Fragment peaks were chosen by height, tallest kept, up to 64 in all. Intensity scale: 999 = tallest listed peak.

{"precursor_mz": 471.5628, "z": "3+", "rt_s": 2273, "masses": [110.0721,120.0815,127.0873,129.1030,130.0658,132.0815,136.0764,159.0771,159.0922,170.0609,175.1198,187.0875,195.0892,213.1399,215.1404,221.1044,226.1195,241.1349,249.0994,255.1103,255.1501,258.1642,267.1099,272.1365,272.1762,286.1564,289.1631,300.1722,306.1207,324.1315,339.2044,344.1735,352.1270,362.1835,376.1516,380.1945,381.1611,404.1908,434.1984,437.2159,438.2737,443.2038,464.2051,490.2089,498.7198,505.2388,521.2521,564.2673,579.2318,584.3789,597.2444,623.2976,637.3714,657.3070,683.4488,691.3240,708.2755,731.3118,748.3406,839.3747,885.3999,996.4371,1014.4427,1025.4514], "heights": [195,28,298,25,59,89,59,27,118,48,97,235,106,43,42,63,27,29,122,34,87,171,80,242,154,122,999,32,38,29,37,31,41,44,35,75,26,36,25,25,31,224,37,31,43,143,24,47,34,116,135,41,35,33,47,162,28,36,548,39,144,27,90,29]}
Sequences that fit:
  VWIEHGWTDNR	confident
Molecular formula: C64H89N19O18
Explained intensity: 68%
Cleavages seen: 10 of 10
Source protein: Acetylcholine receptor subunit delta (CHRND, Q07001)
Observed mass: 1411.667 Da
Residues the ladder does not order: none
Peak labels: immonium H = 110.0721 | immonium W = 159.0922 | y(1) = 175.1198 | int(HG) = 195.0892 | int(EH-H2O) = 249.0994 | a(2) = 258.1642 | int(EH) = 267.1099 | y(2)-NH3 = 272.1365 | int(WI-CO) = 272.1762 | b(2) = 286.1564 | y(2) = 289.1631 | int(WI) = 300.1722 | int(EHG-H2O) = 306.1207 | int(EHG) = 324.1315 | int(IEH-H2O) = 362.1835 | int(IEH) = 380.1945 | y(3) = 404.1908 | y(7)-H2O++ = 434.1984 | int(IEHG) = 437.2159 | y(7)++ = 443.2038 | y(8)-H2O++ = 498.7198 | y(4) = 505.2388 | y(9)++ = 564.2673 | y(10)++ = 657.3070 | y(5) = 691.3240 | y(6)-NH3 = 731.3118 | y(6) = 748.3406 | y(7) = 885.3999 | y(8)-H2O = 996.4371 | y(8) = 1014.4427

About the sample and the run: Organism(s): Homo sapiens. Ion dissociation was performed by HCD.